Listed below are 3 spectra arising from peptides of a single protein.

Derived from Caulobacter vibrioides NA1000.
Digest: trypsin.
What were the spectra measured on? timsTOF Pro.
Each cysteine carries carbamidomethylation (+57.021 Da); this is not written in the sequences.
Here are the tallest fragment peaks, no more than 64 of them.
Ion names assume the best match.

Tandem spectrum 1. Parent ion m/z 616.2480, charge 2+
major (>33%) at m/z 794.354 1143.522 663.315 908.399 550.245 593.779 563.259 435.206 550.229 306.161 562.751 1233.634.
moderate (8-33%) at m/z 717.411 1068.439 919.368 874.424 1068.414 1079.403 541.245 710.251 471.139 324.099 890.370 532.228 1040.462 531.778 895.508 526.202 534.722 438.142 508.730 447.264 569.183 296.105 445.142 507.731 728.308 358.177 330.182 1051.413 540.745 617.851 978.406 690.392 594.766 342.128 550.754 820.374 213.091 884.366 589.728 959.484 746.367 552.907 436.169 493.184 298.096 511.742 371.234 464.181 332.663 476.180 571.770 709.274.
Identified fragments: y2 +MR (306.161) | y3 +E (435.206) | y4 +D (550.229) | y5 +L (663.315) | y6 +M (794.354) | y7 +N (908.399) | y8 +C (1068.439) | y8(2+) (534.722) | b2 +YC (324.099) | b3 +N (438.142) | b4 +M (569.183) | y4-18 (532.228) | y7-18 (890.370) | y8-17 (1051.413) | y8-17(2+) (526.202) | a2 (296.105)
Hits: {"YCNMLDEMR": "secure"}

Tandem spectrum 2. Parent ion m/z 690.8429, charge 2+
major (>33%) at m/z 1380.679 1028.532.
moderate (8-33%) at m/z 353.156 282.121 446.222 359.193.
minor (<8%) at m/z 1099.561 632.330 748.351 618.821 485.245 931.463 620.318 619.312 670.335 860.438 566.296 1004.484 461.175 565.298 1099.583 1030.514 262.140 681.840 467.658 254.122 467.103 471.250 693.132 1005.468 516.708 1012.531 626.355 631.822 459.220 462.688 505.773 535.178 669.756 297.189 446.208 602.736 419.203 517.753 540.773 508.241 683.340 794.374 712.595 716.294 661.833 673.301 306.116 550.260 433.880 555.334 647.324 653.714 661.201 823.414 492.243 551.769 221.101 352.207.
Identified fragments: y2 +DK (262.140) | y3 +P (359.193) | y4 +S (446.222) | y6 +SV (632.330) | y8 +LD (860.438) | y9 +A (931.463) | y10 +P (1028.532) | y11 +A (1099.561) | y12(2+) +H (618.821) | y13(2+) +G (647.324) | b3 +SGH (282.121) | b4 +A (353.156) | b10-18(2+) (459.220) | b11-18 (1004.484) | a3 (254.122) | p-18(2+) (681.840) | p (1380.679)
Hits: {"SGHAPALDSVSPDK": "secure"}

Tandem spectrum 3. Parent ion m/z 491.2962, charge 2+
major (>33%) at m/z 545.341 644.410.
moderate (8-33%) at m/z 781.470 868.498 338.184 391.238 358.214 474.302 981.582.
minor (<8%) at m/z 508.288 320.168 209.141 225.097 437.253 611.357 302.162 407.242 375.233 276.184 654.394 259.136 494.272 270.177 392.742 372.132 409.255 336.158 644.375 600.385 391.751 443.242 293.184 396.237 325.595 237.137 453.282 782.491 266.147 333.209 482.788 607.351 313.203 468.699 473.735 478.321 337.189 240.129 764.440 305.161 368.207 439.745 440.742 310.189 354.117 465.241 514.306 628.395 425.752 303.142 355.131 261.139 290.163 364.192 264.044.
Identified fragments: y3 +VTR (375.233) | y4 +V (474.302) | y5 +A (545.341) | y6 +V (644.410) | y7 +H (781.470) | y7(2+) (391.238) | y8 +S (868.498) | b3 +LSH (338.184) | b4 +V (437.253) | b5 +A (508.288) | b6 +V (607.351) | y2-17 (259.136) | y3-17 (358.214) | y7-17 (764.440) | y8-18(2+) (425.752) | b3-18 (320.168) | a3 (310.189) | a4 (409.255) | p-17(2+) (482.788) | p (981.582) | internal-SH (225.097) | internal-HVAV (407.242)
Hits: {"LSHVAVVTR": "secure"}

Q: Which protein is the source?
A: Chromosome partition protein Smc (smc, B8GZ28).

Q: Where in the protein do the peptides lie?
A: SGHAPALDSVSPDK (506-519), LSHVAVVTR (576-584), YCNMLDEMR (1089-1097).

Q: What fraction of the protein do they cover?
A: Coverage by residue: 32 of 1147 (3%).